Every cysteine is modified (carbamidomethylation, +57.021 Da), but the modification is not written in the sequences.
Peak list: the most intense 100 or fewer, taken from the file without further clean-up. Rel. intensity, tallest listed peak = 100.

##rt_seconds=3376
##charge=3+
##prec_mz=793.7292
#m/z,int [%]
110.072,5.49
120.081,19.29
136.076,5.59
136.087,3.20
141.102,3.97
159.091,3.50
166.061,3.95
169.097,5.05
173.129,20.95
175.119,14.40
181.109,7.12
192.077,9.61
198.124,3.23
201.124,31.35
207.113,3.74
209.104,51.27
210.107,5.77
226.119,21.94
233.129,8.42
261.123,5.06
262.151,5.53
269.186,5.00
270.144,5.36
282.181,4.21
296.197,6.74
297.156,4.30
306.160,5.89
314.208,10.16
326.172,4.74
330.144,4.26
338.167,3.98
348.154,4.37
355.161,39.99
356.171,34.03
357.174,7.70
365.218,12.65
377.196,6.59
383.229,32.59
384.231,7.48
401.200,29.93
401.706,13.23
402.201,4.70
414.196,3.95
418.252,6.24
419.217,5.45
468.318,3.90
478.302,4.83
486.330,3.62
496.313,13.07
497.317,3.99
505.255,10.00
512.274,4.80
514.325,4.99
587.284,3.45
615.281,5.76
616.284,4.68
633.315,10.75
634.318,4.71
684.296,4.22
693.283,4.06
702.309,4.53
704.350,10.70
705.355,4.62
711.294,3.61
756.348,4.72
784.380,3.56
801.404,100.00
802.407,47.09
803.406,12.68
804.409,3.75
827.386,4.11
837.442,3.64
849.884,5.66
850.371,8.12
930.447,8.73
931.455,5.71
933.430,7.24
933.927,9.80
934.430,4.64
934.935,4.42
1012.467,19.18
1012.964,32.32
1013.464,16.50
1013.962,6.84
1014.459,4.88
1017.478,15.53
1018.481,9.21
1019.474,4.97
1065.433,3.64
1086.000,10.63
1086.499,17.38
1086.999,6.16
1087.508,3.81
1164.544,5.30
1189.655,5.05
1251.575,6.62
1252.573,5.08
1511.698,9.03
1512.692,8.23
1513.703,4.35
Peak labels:
- imm F, 120.08
- imm Y, 136.08
- internal PA-CO, 141.10
- internal PA, 169.10
- a2, 173.13
- y1, 175.12
- internal PQ-CO, 198.12
- b2, 201.12
- internal PQ, 226.12
- internal PY-CO, 233.13
- internal PY, 261.12
- b3-H2O, 296.20
- internal PAQ, 297.16
- y2, 306.16
- b3, 314.21
- internal PYS-H2O, 330.14
- internal PYS, 348.15
- internal PQE, 355.16
- y3, 377.20
- b4-H2O, 383.23
- b4-H2O M+1, 384.23
- y7^2+, 401.20
- y7^2+ M+1, 401.71
- a5, 486.33
- b5-H2O, 496.31
- b5-H2O M+1, 497.32
- y4, 505.26
- b5, 514.33
- internal PQEPY, 615.28
- internal PQEPY M+1, 616.28
- y5, 633.32
- y5 M+1, 634.32
- internal PQEPYS, 702.31
- y6, 704.35
- y6 M+1, 705.36
- internal PYSFSE, 711.29
- y13^2+, 756.35
- y7-NH3, 784.38
- y7, 801.40
- y7 M+1, 802.41
- y7 M+2, 803.41
- y7 M+3, 804.41
- y8, 930.45
- y8 M+1, 931.46
- y16^2+, 933.43
- y16^2+ M+1, 933.93
- y16^2+ M+2, 934.43
- y16^2+ M+3, 934.94
- y9, 1017.48
- y9 M+1, 1018.48
- y10, 1164.54
- y11, 1251.58
- y11 M+1, 1252.57
- y13, 1511.70
- y13 M+1, 1512.69
- y13 M+2, 1513.70
Matches:
  SLLSLPQEPYSFSEPAQQAMR | 99%
Monoisotopic mass: 2378.1576 Da
Backbone bonds with an ion: 15 of 20
Protein's organism: Homo sapiens

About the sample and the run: Sample organism: Homo sapiens. Spectra were acquired by HCD fragmentation.